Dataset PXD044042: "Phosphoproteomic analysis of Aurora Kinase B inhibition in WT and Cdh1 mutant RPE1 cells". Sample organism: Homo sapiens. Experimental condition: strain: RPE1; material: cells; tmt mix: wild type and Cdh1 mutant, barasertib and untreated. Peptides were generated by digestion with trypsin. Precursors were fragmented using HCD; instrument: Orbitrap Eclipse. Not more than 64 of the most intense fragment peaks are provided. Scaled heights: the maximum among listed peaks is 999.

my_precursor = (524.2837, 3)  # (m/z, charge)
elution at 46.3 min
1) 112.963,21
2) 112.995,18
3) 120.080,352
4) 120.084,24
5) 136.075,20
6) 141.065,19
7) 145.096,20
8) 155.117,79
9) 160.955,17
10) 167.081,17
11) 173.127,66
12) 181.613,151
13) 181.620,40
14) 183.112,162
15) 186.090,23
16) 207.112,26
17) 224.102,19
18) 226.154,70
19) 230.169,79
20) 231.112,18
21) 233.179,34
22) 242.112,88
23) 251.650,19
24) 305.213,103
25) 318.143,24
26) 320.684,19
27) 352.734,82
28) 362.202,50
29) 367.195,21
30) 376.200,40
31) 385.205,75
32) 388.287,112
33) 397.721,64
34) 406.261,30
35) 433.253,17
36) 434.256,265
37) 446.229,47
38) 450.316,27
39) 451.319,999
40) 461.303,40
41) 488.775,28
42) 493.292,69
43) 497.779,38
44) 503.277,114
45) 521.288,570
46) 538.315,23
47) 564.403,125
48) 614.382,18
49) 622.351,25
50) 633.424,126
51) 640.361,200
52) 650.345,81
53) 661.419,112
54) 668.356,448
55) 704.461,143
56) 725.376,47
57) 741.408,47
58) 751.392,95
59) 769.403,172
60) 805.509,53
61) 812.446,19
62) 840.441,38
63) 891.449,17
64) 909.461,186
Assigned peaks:
120.080 → immonium F
305.213 → whole tag
352.734 → y4-H3PO4^2
406.261 → a1
434.256 → b1
451.319 → y1
493.292 → a2
503.277 → b2-H2O
521.288 → b2
564.403 → y2
633.424 → y3-H3PO4
640.361 → a3
650.345 → b3-H2O
668.356 → b3
704.461 → y4-H3PO4
741.408 → a4
751.392 → b4-H2O
769.403 → b4
805.509 → y5-H3PO4
812.446 → a5
840.441 → b5
909.461 → b6-H3PO4
Top candidate: [TMTpro]-ESFTAS[Phospho]LK[TMTpro], 99%
Elemental formula: C55[13C]14H114N11[15N]4O23P | Bond coverage: 7 of 7 | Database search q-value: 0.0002 | Protein: Dystonin (DST, Q03001) | Location: 2540-2547 | Observed mass: 1569.829 Da